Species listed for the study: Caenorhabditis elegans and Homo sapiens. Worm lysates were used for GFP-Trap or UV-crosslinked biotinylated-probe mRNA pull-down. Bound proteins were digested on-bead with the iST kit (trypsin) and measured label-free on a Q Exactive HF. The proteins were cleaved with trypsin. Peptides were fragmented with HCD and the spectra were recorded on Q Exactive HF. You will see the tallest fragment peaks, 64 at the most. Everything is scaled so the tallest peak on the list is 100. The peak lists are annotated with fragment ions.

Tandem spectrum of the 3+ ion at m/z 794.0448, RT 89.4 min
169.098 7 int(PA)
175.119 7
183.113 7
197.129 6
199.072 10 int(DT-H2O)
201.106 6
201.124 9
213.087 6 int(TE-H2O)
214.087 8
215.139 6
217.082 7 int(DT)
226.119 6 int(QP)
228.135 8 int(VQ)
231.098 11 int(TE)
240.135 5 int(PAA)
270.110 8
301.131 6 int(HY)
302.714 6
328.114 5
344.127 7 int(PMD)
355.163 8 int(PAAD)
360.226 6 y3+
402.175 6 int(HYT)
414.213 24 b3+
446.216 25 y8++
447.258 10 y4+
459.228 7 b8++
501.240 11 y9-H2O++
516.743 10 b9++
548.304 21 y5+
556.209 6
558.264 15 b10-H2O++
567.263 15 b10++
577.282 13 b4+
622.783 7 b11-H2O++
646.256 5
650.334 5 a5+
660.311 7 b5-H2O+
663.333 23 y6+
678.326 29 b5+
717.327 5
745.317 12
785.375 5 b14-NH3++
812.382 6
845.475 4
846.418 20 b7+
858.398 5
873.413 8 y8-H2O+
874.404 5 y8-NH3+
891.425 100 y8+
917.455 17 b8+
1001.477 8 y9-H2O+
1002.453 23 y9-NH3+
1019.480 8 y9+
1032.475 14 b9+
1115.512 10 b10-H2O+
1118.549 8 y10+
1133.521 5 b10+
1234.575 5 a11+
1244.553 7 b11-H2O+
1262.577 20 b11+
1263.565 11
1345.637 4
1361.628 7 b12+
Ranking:
1. YLHYTPAADTEVQPMDTSNVK - 99%
Calculated monoisotopic mass: 2379.1053 Da | Mass error: +3.1 ppm | Explained intensity: 82% | Backbone bonds with an ion: 14 of 20 | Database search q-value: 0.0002